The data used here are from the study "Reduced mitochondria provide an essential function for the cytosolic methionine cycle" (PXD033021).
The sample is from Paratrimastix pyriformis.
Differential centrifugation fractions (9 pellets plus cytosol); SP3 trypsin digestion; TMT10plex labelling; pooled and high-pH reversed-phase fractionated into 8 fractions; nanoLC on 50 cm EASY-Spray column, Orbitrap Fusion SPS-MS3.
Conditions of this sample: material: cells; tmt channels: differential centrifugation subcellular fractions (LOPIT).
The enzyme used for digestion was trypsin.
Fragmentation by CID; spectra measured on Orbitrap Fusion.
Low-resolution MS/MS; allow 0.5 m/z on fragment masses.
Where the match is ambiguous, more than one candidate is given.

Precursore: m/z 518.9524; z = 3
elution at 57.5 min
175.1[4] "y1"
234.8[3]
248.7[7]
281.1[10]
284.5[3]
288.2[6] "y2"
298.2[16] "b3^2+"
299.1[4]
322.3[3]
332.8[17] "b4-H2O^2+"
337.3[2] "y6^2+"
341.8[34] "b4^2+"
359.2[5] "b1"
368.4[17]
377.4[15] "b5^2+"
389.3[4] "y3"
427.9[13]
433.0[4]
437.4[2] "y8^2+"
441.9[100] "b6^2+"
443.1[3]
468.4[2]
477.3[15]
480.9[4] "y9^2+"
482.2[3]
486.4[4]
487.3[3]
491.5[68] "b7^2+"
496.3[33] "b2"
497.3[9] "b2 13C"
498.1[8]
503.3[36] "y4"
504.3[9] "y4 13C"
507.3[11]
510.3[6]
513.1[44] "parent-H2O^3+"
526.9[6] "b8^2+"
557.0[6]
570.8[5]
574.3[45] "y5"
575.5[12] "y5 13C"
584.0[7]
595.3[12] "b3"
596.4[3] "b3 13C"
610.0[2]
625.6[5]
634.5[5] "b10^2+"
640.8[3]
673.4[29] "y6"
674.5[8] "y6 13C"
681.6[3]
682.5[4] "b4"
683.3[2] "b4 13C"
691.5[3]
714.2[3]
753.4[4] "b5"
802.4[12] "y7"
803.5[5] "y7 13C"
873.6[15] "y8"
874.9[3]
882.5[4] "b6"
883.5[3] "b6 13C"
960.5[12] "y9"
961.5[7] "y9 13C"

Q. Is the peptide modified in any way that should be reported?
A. Yes, record a TMT 6/10/11-plex tag on the N-terminus.

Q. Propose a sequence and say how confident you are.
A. {"(+229.16)-EHVSAEVANTIR": "high, 99%"}

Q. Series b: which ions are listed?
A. b1, b2, b3, b4, b5, b6, b7, b8 and b10.

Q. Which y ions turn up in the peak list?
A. y1, y2, y3, y4, y5, y6, y7, y8 and y9.

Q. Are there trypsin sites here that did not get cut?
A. No, none.